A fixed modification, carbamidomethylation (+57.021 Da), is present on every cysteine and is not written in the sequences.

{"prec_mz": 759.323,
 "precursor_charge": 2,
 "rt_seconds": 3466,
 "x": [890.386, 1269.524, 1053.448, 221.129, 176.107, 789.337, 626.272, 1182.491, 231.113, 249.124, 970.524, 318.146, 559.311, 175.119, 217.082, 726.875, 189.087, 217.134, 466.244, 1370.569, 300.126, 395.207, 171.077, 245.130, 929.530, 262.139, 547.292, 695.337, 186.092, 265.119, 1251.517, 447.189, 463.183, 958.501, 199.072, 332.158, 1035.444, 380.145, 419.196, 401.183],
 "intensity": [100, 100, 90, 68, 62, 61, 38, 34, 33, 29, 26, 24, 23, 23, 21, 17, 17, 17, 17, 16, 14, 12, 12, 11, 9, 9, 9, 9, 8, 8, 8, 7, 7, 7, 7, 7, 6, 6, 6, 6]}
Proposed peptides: {"FTSEYTYCAGYR": "very high"}
Modified residues: only the fixed ones
Theoretical neutral mass: 1516.6293 Da
Share of listed intensity explained: 75%
Bonds covered: 10 of 11
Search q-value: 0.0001
Precursor neutral mass: 1516.631 Da
Residues whose order the peaks leave open: G10-Y11
Annotated peaks:
m/z 171.077: int. TS-H2O
m/z 175.119: y1
m/z 189.087: int. TS
m/z 199.072: int. SE-H2O
m/z 217.082: int. SE
m/z 221.129: a2
m/z 231.113: b2-H2O
m/z 249.124: b2
m/z 265.119: int. YT
m/z 318.146: b3-H2O
m/z 380.145: int. SEY
m/z 395.207: y3
m/z 447.189: b4-H2O
m/z 466.244: y4
m/z 626.272: y5
m/z 789.337: y6
m/z 890.386: y7
m/z 1035.444: y8-H2O
m/z 1053.448: y8
m/z 1182.491: y9
m/z 1251.517: y10-H2O
m/z 1269.524: y10
m/z 1370.569: y11

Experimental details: The sample was sourced from Bombyx mori. Sample details: material: whole animal; time: pupa, day 3 post-pupation; stage: pupa. Peptides were generated by digestion with trypsin. Spectra from Orbitrap Exploris 480, fragmentation method HCD.